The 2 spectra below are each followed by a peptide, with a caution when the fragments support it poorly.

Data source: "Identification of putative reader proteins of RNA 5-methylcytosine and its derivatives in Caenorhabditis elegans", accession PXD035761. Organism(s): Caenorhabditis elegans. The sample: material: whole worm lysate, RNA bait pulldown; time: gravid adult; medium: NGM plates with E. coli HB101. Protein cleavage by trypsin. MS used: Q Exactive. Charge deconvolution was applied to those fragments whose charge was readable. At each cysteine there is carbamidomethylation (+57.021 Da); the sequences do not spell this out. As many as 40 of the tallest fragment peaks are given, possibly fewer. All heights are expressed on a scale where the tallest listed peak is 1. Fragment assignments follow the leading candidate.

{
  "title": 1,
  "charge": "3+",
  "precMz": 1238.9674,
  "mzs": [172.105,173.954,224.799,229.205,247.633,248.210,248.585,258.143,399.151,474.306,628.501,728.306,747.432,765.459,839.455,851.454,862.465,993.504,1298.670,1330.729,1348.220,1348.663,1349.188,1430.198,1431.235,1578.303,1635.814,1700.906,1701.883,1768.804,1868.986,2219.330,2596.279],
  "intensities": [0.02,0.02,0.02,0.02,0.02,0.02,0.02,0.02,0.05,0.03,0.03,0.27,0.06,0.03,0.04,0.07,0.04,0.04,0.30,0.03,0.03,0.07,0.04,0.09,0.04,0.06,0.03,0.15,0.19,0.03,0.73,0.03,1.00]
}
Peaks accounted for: 474.306 is y4, 747.432 is y7 +ATT, 862.465 is y8 +D, 1330.729 is y12, 1700.906 is y16, 1868.986 is y18 +PA, 2596.279 is y25, 1298.670 is y25^2, 258.143 is b3 +GSI, 839.455 is b9-H2O, 399.151 is int. PADD
Best candidate: GSITSVQAIYVPADDLTDPAPATTFAHLDATTVLSR (0.60)

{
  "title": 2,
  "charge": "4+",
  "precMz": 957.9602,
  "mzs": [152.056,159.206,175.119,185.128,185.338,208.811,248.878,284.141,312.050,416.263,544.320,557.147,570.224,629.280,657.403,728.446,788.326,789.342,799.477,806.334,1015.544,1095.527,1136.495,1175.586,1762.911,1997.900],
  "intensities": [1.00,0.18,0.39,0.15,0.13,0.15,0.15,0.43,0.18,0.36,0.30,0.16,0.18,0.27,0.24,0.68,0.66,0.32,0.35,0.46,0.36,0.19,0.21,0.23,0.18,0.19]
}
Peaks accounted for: 175.119 is y1 +R, 416.263 is y3 +QI, 544.320 is y4 +Q, 657.403 is y5 +L, 728.446 is y6 +A, 799.477 is y7 +A, 1015.544 is y9 +SE, 1175.586 is y10 +C, 185.128 is b2 +LA, 629.280 is b6, 1095.527 is b10-NH3
Best candidate: LADDVDLEQIANECHGFVGADLASLCSEAALQQIR (0.90)